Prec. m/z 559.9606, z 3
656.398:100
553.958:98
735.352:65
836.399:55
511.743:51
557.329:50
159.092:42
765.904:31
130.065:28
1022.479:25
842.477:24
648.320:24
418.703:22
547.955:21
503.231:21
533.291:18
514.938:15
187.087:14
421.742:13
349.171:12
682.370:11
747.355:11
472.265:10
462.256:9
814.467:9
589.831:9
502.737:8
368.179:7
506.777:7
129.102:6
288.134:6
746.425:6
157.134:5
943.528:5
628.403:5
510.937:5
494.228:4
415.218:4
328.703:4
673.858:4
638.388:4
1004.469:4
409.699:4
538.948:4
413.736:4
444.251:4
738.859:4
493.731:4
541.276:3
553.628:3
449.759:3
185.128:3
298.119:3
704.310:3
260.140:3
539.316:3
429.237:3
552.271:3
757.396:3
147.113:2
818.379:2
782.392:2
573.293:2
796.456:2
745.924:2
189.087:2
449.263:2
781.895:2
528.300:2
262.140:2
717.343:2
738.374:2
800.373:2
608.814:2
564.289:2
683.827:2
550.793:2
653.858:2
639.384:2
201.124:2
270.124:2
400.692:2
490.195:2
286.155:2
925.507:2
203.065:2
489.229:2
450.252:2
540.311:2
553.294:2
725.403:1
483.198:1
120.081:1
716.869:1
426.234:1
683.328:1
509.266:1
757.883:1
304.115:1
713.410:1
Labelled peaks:
y1 +K 147.113
y2 +D 262.140
y3 +S 349.171
y4 +L 462.256
y5 +A 533.291
y6 +D 648.320
y7 +S 735.352
y7(2+) 368.179
y8 +T 836.399
y8(2+) 418.703
y9 +W 1022.479
y9(2+) 511.743
b5 557.329
b6 +V 656.398
b6(2+) 328.703
b7 +W 842.477
b7(2+) 421.742
b8 +T 943.528
b8(2+) 472.265
b10(2+) +SD 573.293
b11(2+) +A 608.814
y1-18 129.102
y7-18 717.343
y8-18(2+) 409.699
y9-18 1004.469
y9-18(2+) 502.737
y9-17(2+) 503.231
y10-18(2+) 552.271
b4-18 426.234
b5-18 539.316
b6-18 638.388
b8-18 925.507
b9-18(2+) 506.777
b10-18(2+) 564.289
a6 628.403
precursor-18(3+) 553.958
internal-AL-28 157.134
internal-AL 185.128
internal-TS 189.087
internal-LS 201.124
internal-SD 203.065
internal-WT-28 260.140
internal-WT-18 270.124
internal-VW 286.155
internal-WT 288.134
internal-TSD 304.115
internal-SDLV 415.218
internal-LSDL 429.237
internal-WTSD 490.195
immonium W 159.092
Suggested sequence: KLSDLVWTSDALSDK, 99%
Modified residues: none | Molecular formula: C74H120N18O26 | Precursor mass error: -1.3 ppm | Matched intensity: 75% | Neutral mass: 1676.860 Da | Residues the ladder does not order: K1-L5

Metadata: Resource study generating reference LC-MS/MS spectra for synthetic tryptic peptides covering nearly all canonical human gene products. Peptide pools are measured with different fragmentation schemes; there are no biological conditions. Recorded for this sample: run type: standard. The fragments were produced by HCD. The peptides are synthetic standards.